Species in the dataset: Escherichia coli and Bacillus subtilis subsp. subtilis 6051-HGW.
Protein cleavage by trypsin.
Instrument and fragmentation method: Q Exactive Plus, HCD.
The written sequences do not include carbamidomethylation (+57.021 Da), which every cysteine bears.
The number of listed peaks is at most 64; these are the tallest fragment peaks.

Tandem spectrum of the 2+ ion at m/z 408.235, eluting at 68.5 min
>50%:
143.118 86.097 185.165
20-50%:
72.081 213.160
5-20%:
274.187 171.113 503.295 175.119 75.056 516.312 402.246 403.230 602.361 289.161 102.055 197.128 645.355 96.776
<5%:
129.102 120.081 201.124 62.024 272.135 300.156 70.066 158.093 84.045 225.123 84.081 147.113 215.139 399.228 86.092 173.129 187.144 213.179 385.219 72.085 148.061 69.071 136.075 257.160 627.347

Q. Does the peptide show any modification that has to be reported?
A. No, nothing to report.

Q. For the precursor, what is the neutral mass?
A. From (m/z − 1.00728) × 2 we get 814.455 Da.

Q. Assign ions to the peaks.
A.
ion	m/z
y1 +R	175.119
y2 +V	274.187
y3 +E	403.230
y4 +L	516.312
y5 +E	645.355
b2 +GI	171.113
b3 +E	300.156
y1-17	158.093
y2-17	257.160
y3-18	385.219
y5-18	627.347
a2	143.118
precursor-18^2	399.228
immonium V	72.081
immonium E-18	84.045
immonium L/I	86.097
immonium E	102.055

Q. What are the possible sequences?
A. GIELEVR (99%)
Probably mixed in: VLVTLGGR (2+, m/z 407.76): b2 213.160, y3 289.161, y4 402.246, y5 503.295, y6 602.361